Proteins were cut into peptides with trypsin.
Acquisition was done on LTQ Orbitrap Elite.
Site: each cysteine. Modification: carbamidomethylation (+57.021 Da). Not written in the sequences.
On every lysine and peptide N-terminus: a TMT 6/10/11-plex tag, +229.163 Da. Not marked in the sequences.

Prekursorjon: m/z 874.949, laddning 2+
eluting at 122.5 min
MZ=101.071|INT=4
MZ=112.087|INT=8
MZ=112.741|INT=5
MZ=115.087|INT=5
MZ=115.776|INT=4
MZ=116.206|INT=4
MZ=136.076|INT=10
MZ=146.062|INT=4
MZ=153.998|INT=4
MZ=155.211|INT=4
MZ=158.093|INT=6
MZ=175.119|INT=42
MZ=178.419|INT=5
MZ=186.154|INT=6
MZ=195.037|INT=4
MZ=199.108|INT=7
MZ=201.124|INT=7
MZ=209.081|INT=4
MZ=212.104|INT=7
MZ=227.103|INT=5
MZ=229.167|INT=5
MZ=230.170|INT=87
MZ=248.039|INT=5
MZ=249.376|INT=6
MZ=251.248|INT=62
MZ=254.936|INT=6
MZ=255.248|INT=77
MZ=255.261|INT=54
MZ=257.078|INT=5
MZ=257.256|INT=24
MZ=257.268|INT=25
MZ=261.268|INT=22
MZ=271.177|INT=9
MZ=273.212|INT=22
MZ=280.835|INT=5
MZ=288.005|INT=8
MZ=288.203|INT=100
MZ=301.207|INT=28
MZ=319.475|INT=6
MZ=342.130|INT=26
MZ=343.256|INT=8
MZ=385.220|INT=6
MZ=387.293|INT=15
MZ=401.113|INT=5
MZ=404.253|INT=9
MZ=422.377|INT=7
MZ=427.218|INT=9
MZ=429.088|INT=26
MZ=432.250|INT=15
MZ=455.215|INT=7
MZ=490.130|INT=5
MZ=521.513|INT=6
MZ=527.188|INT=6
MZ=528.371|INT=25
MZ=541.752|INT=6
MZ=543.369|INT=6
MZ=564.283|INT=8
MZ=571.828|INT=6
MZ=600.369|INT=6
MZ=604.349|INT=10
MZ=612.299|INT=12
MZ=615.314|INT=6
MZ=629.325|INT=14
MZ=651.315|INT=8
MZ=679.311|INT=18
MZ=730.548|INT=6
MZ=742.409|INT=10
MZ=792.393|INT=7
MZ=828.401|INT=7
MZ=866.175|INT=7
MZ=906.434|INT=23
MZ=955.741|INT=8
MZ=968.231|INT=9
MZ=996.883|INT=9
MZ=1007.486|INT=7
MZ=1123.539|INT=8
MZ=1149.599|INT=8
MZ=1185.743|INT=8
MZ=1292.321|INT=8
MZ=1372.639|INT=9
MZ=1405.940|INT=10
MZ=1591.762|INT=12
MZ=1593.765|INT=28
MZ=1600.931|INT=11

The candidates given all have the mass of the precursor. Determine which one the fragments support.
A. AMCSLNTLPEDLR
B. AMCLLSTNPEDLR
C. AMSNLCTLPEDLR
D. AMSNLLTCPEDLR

Option A: AMCSLNTLPEDLR.

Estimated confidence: confident
Explained peaks: Imm-R-17 (112.09), y1-17 (158.09), y1 (175.12), whole tag (230.17), y2-17 (271.18), a1 (273.21), y2 (288.20), b1 (301.21), internal PED (342.13), y3-18 (385.22), a2 (404.25), b2 (432.25), internal LPED (455.22), a3 (564.28), y5-17 (612.30), y5 (629.33), a4 (651.32), b4 (679.31), y6 (742.41), b5 (792.39), b6 (906.43), b7 (1007.49)